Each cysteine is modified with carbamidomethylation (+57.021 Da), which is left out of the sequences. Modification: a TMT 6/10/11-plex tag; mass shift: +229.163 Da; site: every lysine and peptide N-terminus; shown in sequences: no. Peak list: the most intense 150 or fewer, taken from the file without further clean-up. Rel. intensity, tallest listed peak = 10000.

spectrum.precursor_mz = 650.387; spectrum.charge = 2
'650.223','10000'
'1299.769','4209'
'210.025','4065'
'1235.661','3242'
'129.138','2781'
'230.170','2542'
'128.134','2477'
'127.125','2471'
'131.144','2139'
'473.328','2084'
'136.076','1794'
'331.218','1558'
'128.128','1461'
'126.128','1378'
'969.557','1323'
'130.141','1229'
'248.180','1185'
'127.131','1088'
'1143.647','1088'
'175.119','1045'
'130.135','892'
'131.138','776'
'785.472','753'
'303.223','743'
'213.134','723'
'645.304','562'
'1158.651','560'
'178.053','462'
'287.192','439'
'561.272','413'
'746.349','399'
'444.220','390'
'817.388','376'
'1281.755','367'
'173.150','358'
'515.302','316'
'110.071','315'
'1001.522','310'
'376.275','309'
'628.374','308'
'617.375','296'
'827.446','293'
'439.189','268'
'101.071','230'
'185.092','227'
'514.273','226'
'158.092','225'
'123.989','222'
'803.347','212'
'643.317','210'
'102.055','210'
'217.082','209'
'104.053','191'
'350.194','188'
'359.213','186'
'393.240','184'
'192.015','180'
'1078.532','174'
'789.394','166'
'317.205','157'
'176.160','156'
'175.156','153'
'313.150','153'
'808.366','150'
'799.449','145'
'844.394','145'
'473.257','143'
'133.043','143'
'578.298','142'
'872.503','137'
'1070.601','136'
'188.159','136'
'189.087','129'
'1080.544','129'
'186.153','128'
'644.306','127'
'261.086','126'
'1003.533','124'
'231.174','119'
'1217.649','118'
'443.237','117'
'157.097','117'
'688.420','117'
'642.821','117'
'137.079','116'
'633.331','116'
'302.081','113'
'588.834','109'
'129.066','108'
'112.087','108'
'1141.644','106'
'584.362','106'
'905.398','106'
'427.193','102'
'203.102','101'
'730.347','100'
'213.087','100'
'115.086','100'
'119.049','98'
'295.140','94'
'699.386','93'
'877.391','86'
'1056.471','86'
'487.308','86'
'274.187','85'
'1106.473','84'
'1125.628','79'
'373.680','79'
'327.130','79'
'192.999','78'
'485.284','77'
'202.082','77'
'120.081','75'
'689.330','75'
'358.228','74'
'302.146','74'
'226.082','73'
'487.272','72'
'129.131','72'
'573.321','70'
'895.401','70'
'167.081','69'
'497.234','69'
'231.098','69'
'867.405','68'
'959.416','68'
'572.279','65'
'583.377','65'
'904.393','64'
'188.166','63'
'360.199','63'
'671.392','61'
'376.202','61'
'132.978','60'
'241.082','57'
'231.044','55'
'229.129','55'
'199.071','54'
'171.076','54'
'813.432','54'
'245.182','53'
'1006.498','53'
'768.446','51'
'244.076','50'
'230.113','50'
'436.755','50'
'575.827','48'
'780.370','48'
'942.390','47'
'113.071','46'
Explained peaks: 101.071 -> immonium Q, 126.128 -> reporter, 127.125 -> reporter, 127.131 -> reporter, 128.128 -> reporter, 128.134 -> reporter, 129.131 -> reporter, 129.138 -> reporter, 130.135 -> reporter, 130.141 -> reporter, 131.138 -> reporter, 131.144 -> reporter, 230.170 -> tag ion, 231.174 -> tag ion iso1, 303.223 -> a1, 331.218 -> b1, 376.275 -> y1, 393.240 -> y5^2, 436.755 -> y6^2, 473.328 -> y2, 485.284 -> y7^2, 487.308 -> a3, 515.302 -> b3, 583.377 -> y3-H2O, 584.362 -> y3-NH3, 671.392 -> y4-NH3, 688.420 -> y4, 699.386 -> b5, 768.446 -> y5-NH3, 785.472 -> y5, 799.449 -> a6, 827.446 -> b6, 872.503 -> y6, 969.557 -> y7, 1299.769 -> precursor
Best candidate: TPSPSQPK, 99%
Elemental formula: C52[13C]8H100N12[15N]2O17 | Monoisotopic mass: 1298.7600 Da | Bond coverage: 7 of 7 | From protein: Sister chromatid cohesion protein PDS5 homolog B (PDS5B, Q9NTI5) | Location: 1381-1388 | Observed mass: 1298.759 Da

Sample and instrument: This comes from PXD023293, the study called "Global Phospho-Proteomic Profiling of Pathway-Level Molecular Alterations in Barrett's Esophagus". The sample comes from Homo sapiens. Experimental condition: material: esophageal biopsy; multiplexed: Barrett's esophagus, paired adjacent normal and non-Barrett's control biopsies. Peptides were generated by digestion with trypsin. The mass spectrometer used for acquisition was Q Exactive HF-X. Multiply charged fragments may be listed at their singly charged m/z, since the data were charge-deconvoluted.